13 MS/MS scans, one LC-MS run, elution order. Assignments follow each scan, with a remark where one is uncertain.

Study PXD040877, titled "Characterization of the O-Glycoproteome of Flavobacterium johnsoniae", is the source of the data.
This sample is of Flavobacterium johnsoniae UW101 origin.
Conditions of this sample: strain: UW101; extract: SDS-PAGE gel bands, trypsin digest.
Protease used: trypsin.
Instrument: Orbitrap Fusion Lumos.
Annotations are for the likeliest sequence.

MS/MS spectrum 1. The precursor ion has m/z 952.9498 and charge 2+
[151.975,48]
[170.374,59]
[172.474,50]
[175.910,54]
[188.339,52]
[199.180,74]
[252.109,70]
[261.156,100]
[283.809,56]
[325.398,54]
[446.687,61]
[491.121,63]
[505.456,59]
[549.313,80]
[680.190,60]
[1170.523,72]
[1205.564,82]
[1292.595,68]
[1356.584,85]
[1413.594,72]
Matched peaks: 261.156: y2; 1356.584: y12; 549.313: b5; 1170.523: b11; 199.180: a2
Rank 1: IIANHSGQSM(+15.99)DVNNFNK (confidence 0.60)

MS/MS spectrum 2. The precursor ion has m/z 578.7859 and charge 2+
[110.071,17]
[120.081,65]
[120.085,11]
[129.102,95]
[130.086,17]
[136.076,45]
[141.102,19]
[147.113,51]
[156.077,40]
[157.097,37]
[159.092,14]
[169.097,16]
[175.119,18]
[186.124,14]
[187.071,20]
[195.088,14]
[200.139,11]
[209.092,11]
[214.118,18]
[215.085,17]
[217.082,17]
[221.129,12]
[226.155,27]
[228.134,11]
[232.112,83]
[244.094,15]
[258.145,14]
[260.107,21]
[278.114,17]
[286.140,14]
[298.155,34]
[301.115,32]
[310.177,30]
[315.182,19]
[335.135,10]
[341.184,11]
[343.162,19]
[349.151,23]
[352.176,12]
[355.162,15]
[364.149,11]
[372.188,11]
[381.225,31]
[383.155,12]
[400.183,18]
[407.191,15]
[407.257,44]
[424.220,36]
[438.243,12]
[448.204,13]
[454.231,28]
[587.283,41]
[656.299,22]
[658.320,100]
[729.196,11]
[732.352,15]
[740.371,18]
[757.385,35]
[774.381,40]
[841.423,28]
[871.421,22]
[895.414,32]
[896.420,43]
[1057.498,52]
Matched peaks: 147.113: y1; 310.177: y2; 424.220: y3; 587.283: y4; 658.320: y5; 757.385: y6; 871.421: y7; 1057.498: y9; 157.097: b2; 286.140: b3; 400.183: b4; 130.086: y1-NH3; 407.191: y3-NH3; 740.371: y6-NH3; 383.155: b4-NH3; 129.102: a2; 258.145: a3; 372.188: a4; 301.115: int. GEN; 343.162: int. ENV; 349.151: int. AYN; 136.076: imm(Y)
Rank 1: VGENVAYNYK (confidence 0.99)
Formula: C52H77N13O17
Matched intensity: 44%
Residues the ladder does not order: none

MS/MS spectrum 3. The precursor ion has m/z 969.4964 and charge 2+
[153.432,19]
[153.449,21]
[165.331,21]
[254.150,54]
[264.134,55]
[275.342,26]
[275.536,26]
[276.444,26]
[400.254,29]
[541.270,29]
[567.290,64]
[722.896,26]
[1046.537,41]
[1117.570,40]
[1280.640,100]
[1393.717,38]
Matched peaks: 567.290: y5; 1046.537: y10; 1117.570: y11; 1280.640: y12; 1393.717: y13; 264.134: a2; 254.150: int. PGV
Rank 1: QYPGVLYATAGIHPHDAK (confidence 0.90)
Formula: C89H132N24O25
Matched intensity: 64%
Residues the ladder does not order: Q1-V5, T9-H13, P14-K18

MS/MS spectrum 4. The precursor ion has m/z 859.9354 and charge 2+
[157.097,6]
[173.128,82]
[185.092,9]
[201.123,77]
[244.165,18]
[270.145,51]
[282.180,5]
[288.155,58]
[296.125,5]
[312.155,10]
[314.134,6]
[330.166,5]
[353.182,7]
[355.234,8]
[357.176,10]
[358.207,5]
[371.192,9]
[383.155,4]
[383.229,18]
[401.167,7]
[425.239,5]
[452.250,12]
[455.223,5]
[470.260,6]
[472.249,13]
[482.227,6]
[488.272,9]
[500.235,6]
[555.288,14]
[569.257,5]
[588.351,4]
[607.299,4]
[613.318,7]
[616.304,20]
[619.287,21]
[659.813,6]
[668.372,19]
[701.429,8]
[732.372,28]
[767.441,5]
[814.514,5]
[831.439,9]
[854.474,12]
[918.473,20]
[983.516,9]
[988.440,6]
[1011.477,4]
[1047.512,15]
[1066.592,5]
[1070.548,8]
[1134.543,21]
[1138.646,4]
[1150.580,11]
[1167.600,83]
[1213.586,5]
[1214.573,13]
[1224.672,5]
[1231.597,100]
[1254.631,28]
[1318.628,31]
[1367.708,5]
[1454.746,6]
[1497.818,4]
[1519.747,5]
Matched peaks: 244.165: y2; 358.207: y3; 472.249: y4; 619.287: y5; 732.372: y6; 831.439: y7; 918.473: y8; 1047.512: y9; 1134.543: y10; 1231.597: y11; 616.304: y11++; 1318.628: y12; 659.813: y12++; 201.123: b2; 288.155: b3; 488.272: b5; 455.223: y4-NH3; 555.288: y5-CH4SO; 668.372: y6-CH4SO; 767.441: y7-CH4SO; 854.474: y8-CH4SO; 983.516: y9-CH4SO; 1070.548: y10-CH4SO; 1167.600: y11-CH4SO; 1213.586: y11-H2O; 1214.573: y11-NH3; 607.299: y11-H2O++; 1254.631: y12-CH4SO; 1367.708: y13-CH4SO; 1454.746: y14-CH4SO; 270.145: b3-H2O; 383.229: b4-H2O; 470.260: b5-H2O; 173.128: a2; 157.097: int. SP-CO; 185.092: int. SP; 296.125: int. PSE-H2O; 314.134: int. PSE; 401.167: int. SPSE; 500.235: int. PSESV; 613.318: int. PSESVI
Rank 1: TVSLSPSESVIM(+15.99)NNPK (confidence 0.99)
Formula: C72H123N19O27S
Matched intensity: 85%
Residues the ladder does not order: T1-V2, P15-K16

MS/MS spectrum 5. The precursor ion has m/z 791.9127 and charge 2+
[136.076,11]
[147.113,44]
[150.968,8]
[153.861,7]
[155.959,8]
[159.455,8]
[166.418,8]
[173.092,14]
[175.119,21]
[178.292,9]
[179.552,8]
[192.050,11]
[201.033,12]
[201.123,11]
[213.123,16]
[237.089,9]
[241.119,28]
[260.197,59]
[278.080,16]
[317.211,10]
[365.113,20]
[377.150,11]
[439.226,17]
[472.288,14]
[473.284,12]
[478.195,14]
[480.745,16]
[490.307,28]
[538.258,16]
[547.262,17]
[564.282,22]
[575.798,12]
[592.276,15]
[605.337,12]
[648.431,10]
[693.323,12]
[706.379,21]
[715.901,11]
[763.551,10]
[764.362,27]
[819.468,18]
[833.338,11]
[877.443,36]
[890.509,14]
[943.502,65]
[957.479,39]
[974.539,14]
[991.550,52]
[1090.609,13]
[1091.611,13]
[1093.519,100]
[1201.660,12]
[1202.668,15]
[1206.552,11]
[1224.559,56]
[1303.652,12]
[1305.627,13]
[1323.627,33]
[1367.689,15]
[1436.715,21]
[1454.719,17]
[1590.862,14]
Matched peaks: 147.113: y1; 260.197: y2; 1367.689: y12; 1454.719: y13; 1224.559: b11; 1323.627: b12; 1436.715: b13; 1206.552: b11-H2O; 1305.627: b12-H2O
Rank 1: KSNM(+15.99)VTALTDM(+15.99)VIK (confidence 0.90)
Formula: C66H119N17O23S2
Matched intensity: 22%
Residues the ladder does not order: N3-M11

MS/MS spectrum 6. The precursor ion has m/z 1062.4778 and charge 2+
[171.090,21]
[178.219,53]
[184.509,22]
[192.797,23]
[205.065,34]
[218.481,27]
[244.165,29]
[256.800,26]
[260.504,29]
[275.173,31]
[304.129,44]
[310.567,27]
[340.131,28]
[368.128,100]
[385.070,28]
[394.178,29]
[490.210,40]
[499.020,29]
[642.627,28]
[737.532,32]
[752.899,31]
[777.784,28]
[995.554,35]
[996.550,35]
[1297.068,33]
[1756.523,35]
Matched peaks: 244.165: y2; 995.554: y8; 205.065: b2; 368.128: b3; 304.129: b3-CH4SO; 490.210: b4-CH4SO; 340.131: a3; 996.550: y8 13C
Rank 1: M(+15.99)GYWVDMDDPYVTYKPK (confidence 0.90)
Formula: C98H138N20O29S2
Matched intensity: 39%
Residues the ladder does not order: M1-G2, W4-D9, P10-K15, P16-K17

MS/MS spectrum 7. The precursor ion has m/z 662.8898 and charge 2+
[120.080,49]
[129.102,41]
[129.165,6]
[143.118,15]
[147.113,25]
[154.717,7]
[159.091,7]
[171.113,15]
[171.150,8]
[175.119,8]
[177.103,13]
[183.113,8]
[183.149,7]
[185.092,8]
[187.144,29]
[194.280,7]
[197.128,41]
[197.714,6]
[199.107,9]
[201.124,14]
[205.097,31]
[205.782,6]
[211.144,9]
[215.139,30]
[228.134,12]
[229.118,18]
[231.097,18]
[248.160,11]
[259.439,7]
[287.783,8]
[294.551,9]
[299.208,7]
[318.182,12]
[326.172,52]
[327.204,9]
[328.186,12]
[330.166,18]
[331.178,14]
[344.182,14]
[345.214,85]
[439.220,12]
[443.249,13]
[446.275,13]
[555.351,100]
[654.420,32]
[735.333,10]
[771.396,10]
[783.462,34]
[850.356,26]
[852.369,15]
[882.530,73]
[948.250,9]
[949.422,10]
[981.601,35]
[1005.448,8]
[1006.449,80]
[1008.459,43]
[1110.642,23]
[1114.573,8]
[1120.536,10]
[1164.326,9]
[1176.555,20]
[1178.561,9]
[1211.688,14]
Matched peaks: 147.113: y1; 248.160: y2; 345.214: y3; 555.351: y5; 654.420: y6; 783.462: y7; 882.530: y8; 981.601: y9; 1110.642: y10; 1211.688: y11; 215.139: b2; 344.182: b3; 443.249: b4; 129.102: y1-H2O; 327.204: y3-H2O; 328.186: y3-NH3; 197.128: b2-H2O; 326.172: b3-H2O; 187.144: a2; 171.113: int. PT-CO; 183.149: int. PL-CO; 199.107: int. PT; 201.124: int. EV-CO; 211.144: int. PL; 229.118: int. EV; 231.097: int. TE; 330.166: int. TEV
Rank 1: LTEVVEVPLPTK (confidence 0.99)
Formula: C61H105N13O19
Matched intensity: 59%
Residues the ladder does not order: P8-L9

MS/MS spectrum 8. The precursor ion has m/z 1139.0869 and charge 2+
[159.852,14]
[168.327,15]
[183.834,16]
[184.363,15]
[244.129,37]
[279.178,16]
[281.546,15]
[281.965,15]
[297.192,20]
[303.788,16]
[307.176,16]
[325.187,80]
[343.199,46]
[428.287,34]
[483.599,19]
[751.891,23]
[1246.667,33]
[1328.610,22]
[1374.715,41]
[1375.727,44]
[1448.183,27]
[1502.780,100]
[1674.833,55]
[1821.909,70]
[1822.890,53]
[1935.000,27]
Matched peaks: 1246.667: y11; 1374.715: y13; 1502.780: y15; 751.891: y15++; 1674.833: y17; 1821.909: y18; 1935.000: y19; 244.129: b3; 343.199: b4; 325.187: b4-H2O; 1375.727: y13 13C
Rank 1: GVSVIFGDGAGAAVLSREEDVTK (confidence 0.90)
Formula: C98H161N27O35
Matched intensity: 64%
Residues the ladder does not order: G1-S3, G7-D8, G9-A10, G11-A12, A13-K23

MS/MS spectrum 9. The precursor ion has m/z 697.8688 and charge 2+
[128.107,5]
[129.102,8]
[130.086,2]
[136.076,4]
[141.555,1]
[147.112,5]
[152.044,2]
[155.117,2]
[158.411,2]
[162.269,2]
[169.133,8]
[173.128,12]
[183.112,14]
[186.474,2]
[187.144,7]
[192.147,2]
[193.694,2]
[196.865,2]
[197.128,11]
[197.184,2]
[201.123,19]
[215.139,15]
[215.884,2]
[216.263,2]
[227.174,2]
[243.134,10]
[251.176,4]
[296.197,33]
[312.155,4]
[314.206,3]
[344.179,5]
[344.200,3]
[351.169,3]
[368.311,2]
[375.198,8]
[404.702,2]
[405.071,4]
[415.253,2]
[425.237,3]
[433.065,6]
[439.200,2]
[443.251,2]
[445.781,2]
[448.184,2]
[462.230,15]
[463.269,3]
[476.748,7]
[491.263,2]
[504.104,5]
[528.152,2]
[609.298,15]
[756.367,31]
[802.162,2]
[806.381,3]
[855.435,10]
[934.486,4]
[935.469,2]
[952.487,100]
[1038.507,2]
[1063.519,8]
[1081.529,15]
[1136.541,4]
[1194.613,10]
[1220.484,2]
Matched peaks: 147.112: y1; 375.198: y4; 462.230: y5; 609.298: y6; 756.367: y7; 855.435: y8; 952.487: y9; 476.748: y9++; 1081.529: y10; 1194.613: y11; 201.123: b2; 314.206: b3; 443.251: b4; 129.102: y1-H2O; 130.086: y1-NH3; 934.486: y9-H2O; 935.469: y9-NH3; 1063.519: y10-H2O; 183.112: b2-H2O; 296.197: b3-H2O; 425.237: b4-H2O; 173.128: a2; 415.253: a4; 169.133: int. PV-CO; 187.144: int. TL-CO; 197.128: int. PV; 215.139: int. TL; 243.134: int. LE; 344.179: int. TLE; 439.200: int. FFSG; 491.263: int. PVFF
Rank 1: VTLEPVFFSGGNK (confidence 0.99)
Formula: C65H99N15O19
Matched intensity: 81%
Residues the ladder does not order: V1-T2, G10-N12

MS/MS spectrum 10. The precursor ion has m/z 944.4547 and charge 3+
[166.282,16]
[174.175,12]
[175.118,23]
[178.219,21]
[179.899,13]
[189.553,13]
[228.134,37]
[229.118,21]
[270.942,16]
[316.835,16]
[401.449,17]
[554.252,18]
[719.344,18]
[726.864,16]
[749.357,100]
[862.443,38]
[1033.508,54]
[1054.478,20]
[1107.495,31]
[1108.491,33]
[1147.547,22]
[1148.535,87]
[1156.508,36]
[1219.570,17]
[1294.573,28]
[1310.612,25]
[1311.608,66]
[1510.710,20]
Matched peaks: 175.118: y1; 749.357: y6; 862.443: y7; 1033.508: y9; 1147.547: y10; 1310.612: y11; 228.134: b2; 1107.495: b10; 554.252: b10++; 229.118: int. DI; 1108.491: b10 13C
Rank 1: INYDKPSSSDITSLYNGNISETAWR (confidence 0.90)
Formula: C123H187N33O44
Matched intensity: 48%
Residues the ladder does not order: I1-N2, Y3-D10, I11-L14, G17-N18, S20-W24

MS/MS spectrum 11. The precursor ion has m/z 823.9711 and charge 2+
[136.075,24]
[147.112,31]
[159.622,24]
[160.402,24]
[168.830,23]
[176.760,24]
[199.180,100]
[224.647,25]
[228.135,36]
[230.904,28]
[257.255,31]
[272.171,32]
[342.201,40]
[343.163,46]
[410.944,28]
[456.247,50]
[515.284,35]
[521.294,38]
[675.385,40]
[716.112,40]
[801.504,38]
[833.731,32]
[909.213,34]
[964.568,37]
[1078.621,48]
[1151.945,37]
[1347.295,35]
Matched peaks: 147.112: y1; 801.504: y7; 964.568: y8; 342.201: b3; 456.247: b4; 199.180: a2; 343.163: int. LDN; 136.075: imm(Y)
Rank 1: LLDNLNYIDSILIK (confidence 0.90)
Formula: C76H127N17O23
Matched intensity: 37%
Residues the ladder does not order: L1-D3, L5-N6, I8-I13

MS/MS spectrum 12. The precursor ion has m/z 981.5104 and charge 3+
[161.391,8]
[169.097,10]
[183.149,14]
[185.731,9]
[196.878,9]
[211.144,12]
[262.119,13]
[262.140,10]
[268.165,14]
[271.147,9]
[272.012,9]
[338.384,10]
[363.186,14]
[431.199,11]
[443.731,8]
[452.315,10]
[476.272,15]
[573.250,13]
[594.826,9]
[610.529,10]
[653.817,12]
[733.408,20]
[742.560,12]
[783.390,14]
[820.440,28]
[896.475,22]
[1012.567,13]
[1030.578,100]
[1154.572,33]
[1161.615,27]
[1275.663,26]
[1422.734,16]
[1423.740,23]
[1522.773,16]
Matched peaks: 262.140: y2; 363.186: y3; 476.272: y4; 733.408: y7; 820.440: y8; 1030.578: y10; 1161.615: y11; 1275.663: y12; 1422.734: y13; 573.250: b5; 783.390: b7; 896.475: b8; 1154.572: b11; 1012.567: y10-H2O; 169.097: int. PA; 183.149: int. PL-CO; 211.144: int. PL; 262.119: int. FN; 268.165: int. PAV; 1423.740: y13 13C
Rank 1: DVDKDPLLGSNPAVVFNMPLSSGLLTDK (confidence 0.90)
Formula: C130H212N32O43S
Matched intensity: 76%
Residues the ladder does not order: D1-D5, P6-L7, G9-N11, P12-V15, P19-L20, S22-L24, D27-K28

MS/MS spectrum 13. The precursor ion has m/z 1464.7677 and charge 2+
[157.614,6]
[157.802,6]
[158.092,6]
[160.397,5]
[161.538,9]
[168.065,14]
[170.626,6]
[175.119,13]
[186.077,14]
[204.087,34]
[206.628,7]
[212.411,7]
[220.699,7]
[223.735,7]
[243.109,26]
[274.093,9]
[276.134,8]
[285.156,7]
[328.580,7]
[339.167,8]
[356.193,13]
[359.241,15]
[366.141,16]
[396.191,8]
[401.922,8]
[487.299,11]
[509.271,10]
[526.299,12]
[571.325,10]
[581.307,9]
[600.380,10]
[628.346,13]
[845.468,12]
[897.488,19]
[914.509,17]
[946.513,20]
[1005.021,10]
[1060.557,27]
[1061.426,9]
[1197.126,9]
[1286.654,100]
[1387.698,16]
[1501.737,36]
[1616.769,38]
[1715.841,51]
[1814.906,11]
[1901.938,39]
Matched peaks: 175.119: y1; 359.241: y3; 487.299: y4; 600.380: y5; 845.468: y7; 946.513: y8; 1060.557: y9; 1286.654: y11; 1387.698: y12; 1501.737: y13; 1616.769: y14; 1715.841: y15; 1814.906: y16; 1901.938: y17; 285.156: b3; 526.299: b5; 914.509: b8; 158.092: y1-NH3; 396.191: b4-NH3; 509.271: b5-NH3; 897.488: b8-NH3; 243.109: int. NQ; 276.134: int. FQ; 356.193: int. LNQ
Rank 1: GLNQIFQLLSVVDNTPENTNMIQALR (confidence 0.99)
Formula: C127H210N36O41S
Matched intensity: 70%
Residues the ladder does not order: G1-N3, Q4-I5, F6-L8, P16-E17, N20-M21, A24-L25